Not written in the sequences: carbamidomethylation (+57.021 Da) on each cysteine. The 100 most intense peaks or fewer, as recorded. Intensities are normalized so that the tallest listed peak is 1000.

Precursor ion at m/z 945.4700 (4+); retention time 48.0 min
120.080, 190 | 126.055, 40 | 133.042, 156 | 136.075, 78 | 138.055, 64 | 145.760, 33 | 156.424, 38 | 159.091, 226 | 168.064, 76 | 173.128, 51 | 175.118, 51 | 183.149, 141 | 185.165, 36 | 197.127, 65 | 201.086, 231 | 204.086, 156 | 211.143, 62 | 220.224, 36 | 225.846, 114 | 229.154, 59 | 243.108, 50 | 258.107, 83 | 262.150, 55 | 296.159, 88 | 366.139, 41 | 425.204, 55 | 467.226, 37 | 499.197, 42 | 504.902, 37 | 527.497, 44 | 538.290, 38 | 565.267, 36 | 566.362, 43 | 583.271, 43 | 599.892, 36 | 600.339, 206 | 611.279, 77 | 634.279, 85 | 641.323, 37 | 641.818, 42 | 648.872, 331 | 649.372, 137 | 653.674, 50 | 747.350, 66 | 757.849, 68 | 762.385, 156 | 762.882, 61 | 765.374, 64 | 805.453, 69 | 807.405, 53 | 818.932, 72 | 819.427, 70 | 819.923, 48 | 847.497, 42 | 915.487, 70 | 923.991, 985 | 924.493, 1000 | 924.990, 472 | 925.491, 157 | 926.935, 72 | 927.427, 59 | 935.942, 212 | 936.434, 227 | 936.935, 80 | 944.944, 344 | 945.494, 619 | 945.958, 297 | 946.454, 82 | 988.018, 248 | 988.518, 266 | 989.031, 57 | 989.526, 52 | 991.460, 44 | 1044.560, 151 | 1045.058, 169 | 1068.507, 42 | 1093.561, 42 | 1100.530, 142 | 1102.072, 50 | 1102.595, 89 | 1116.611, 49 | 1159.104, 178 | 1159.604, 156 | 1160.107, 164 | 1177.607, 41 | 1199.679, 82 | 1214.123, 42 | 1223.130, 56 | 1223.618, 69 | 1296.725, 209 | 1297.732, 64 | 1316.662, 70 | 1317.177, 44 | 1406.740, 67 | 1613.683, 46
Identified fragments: 175.118 -> y1, 641.323 -> y12²⁺, 762.385 -> y14²⁺, 818.932 -> y15²⁺, 923.991 -> y17²⁺, 988.018 -> y18²⁺, 1044.560 -> y19²⁺, 1102.072 -> y20²⁺, 1159.104 -> y21²⁺, 1223.130 -> y22²⁺, 915.487 -> y17-NH3²⁺, 1093.561 -> y20-NH3²⁺, 1214.123 -> y22-H2O²⁺, 296.159 -> b3-NH3, 425.204 -> b4-NH3, 583.271 -> b6-NH3, 258.107 -> internal AEG, 136.075 -> Y immonium, 159.091 -> W immonium, 762.882 -> y14²⁺ 13C, 819.427 -> y15²⁺ 13C, 819.923 -> y15²⁺ 13C2, 924.493 -> y17²⁺ 13C, 924.990 -> y17²⁺ 13C2, 925.491 -> y17²⁺ 13C3, 988.518 -> y18²⁺ 13C, 1045.058 -> y19²⁺ 13C, 1159.604 -> y21²⁺ 13C, 1160.107 -> y21²⁺ 13C2
Candidates, best first: {"QIAEGTSISEMWQNDLQPLLIERYPGSPGSYAAR with an M+1 precursor": "85%"}
Modified residues: none
Elemental formula: C166H257N45O54S
Theoretical neutral mass: 3776.8468 Da
Intensity explained: 45%
Bonds covered: 10 of 33
Observed mass: 3777.851 Da (M+1 peak)
Order taken from the database: Q1-W12, P18-L19, I21-E22, R23-A33

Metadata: Organism: Homo sapiens. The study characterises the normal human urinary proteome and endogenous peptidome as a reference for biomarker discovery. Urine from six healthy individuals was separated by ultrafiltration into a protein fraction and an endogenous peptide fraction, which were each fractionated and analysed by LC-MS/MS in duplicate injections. Experimental condition: material: urine; clinical group: healthy; extract: protein fraction (ultrafiltration retentate, digested); fraction: fraction 3-5; method: LC-MS/MS, Q Exactive. Fragmentation was carried out by HCD.